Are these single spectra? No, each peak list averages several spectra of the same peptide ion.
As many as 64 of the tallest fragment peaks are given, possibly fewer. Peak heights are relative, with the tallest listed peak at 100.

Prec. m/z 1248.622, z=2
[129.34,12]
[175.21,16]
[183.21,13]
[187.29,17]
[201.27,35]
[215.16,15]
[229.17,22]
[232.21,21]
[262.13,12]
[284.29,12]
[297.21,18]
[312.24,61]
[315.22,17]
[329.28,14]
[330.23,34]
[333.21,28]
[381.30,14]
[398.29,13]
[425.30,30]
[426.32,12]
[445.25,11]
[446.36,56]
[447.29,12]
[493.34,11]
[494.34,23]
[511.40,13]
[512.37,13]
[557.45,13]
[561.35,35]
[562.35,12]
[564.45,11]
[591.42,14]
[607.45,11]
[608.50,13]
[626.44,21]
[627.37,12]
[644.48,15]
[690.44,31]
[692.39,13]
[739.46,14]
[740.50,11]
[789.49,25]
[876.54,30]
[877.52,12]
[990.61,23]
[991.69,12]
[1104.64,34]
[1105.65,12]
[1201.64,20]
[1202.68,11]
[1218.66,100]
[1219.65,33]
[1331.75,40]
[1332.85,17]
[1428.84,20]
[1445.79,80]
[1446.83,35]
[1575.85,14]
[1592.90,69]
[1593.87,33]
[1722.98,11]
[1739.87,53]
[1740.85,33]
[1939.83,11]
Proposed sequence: DLTINSLFFNINNNSVEDLTGR (prob. 99%)
Chemical formula: C108H170N30O38
Explained peaks: 175.21 (y1 +R); 232.21 (y2 +G); 333.21 (y3 +T); 446.36 (y4 +L); 561.35 (y5 +D); 690.44 (y6 +E); 789.49 (y7 +V); 876.54 (y8 +S); 990.61 (y9 +N); 1104.64 (y10 +N); 1218.66 (y11 +N); 1331.75 (y12 +I); 1445.79 (y13 +N); 1592.90 (y14 +F); 1739.87 (y15 +F); 229.17 (b2 +DL); 330.23 (b3 +T); 557.45 (b5 +IN); 644.48 (b6 +S); 215.16 (y2-NH3); 315.22 (y3-H2O); 1201.64 (y11-NH3); 1428.84 (y13-NH3); 1575.85 (y14-NH3); 1722.98 (y15-NH3); 312.24 (b3-H2O); 425.30 (b4-H2O); 626.44 (b6-H2O); 739.46 (b7-H2O); 201.27 (a2); 426.32 (b4-H2O 13C); 447.29 (y4 13C); 562.35 (y5 13C); 877.52 (y8 13C); 991.69 (y9 13C); 1105.65 (y10 13C); 1202.68 (y11-NH3 13C); 1219.65 (y11 13C); 1332.85 (y12 13C); 1446.83 (y13 13C); 1593.87 (y14 13C); 1740.85 (y15 13C)

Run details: The specimen is from Zea mays. Fragmented using HCD. Fragment m/z values are accurate only to about 0.5.